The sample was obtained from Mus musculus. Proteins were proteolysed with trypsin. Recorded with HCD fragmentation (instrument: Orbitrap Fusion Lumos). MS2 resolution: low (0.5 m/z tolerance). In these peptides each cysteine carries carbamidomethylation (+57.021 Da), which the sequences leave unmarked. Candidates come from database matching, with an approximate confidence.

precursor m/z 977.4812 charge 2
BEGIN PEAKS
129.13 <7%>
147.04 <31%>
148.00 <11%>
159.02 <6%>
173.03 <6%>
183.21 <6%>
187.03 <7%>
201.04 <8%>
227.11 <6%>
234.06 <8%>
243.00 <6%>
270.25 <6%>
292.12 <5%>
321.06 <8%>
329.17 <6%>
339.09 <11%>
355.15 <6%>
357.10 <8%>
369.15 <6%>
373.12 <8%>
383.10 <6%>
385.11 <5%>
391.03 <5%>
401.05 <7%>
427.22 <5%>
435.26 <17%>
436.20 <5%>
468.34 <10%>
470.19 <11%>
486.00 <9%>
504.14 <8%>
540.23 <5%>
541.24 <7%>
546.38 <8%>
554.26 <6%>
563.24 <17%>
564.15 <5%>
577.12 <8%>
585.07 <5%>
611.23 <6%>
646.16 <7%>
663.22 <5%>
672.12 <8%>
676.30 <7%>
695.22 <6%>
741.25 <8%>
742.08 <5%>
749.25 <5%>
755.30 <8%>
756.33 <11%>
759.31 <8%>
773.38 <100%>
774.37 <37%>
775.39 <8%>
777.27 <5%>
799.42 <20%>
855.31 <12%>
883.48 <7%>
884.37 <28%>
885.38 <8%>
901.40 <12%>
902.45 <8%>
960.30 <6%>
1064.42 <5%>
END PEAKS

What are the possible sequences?
LSSSEWSLYQPLQNSSK (confidence 99%)

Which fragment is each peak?
mz,ion
129.13,y(1)-H2O+
147.04,y(1)+
159.02,imm(W)
173.03,a(2)+
201.04,b(2)+
234.06,y(2)+
321.06,y(3)+
357.10,b(4)-H2O+
435.26,y(4)+
436.20,y(4)+ M+1
504.14,b(5)+
563.24,y(5)+
564.15,y(5)+ M+1
672.12,b(6)-H2O+
676.30,y(6)+
749.25,a(7)+
755.30,y(7)-H2O+
756.33,y(7)-NH3+
759.31,b(7)-H2O+
773.38,y(7)+
774.37,y(7)+ M+1
777.27,b(7)+
883.48,y(8)-H2O+
884.37,y(8)-NH3+
885.38,y(8)-NH3+ M+1
901.40,y(8)+
902.45,y(8)+ M+1
1064.42,y(9)+

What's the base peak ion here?
The identity of the m/z 773.38 peak is y(7)+: the last 7 residues (PLQNSSK), charge 1+.

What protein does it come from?
Tyrosine-protein phosphatase non-receptor type 13 (Ptpn13, Q64512), residues 928 to 944.